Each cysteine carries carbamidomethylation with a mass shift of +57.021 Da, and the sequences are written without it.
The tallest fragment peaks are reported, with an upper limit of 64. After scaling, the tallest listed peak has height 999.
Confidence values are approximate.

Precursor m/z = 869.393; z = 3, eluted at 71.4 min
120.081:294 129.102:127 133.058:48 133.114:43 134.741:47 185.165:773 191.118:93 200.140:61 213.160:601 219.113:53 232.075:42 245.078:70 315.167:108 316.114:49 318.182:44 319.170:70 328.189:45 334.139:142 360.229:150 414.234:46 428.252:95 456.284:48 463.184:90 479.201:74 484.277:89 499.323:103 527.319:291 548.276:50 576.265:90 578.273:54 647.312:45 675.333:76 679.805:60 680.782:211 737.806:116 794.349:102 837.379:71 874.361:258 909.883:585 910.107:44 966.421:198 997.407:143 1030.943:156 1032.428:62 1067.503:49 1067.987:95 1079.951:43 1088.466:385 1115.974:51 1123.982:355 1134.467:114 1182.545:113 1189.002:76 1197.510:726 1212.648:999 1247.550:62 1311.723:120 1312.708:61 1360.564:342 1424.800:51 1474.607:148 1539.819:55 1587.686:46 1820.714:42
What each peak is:
a2	185.17
y20^2	1197.51
b2	213.16
y15^2	909.88
y18^2	1088.47
y19^2	1123.98
y11	1360.56
Imm-F	120.08
y14^2	874.36
y11^2	680.78
y16^2	966.42
y17^2	1030.94
b3	360.23
y12	1474.61
y8	997.41
int FAD	334.14
y12^2	737.81
y9	1134.47
y13^2	794.35
int FA-28	191.12
int FADE	463.18
b6	675.33
y20-17^2	1189.00
y4	479.20
y7	837.38
y3	319.17
int DE	245.08
y5	578.27
int FA	219.11
int ADE	316.11
y13	1587.69
int VFA	318.18
y18-17^2	1079.95
int AC	232.08
Rank 1: IVFADEIACINPEHCMQVCGSR
Confidence in the match: 0.99
Could also be: -
Modified residues: only the fixed ones | Molecular formula: C108H172N32O35S4 | Share of listed intensity explained: 68% | Cleavages seen: 16 of 21 | Stretches of unproven order: I1-V2, P12-E13, M16-Q17, G20-R22
Another precursor seems to contribute: AKDIVPGDIVEIAVGDK/2 at m/z 869.98, with b2 200.14, b3 315.17, b4 428.25, b5 527.32, y12 1212.65, y13 1311.72, y14 1424.80

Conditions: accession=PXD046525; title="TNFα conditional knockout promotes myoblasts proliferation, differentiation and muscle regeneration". Sampled organism(s): Mus musculus. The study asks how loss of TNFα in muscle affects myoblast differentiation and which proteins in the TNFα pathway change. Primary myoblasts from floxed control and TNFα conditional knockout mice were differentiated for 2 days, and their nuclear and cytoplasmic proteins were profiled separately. Experimental condition: material: primary myoblasts; genotype: floxed control (Tnf flox); time: 2 days differentiation; extract: cytoplasmic protein fraction. Proteins were subjected to digestion with trypsin. Instrument: Orbitrap Exploris 480 (fragmentation by HCD).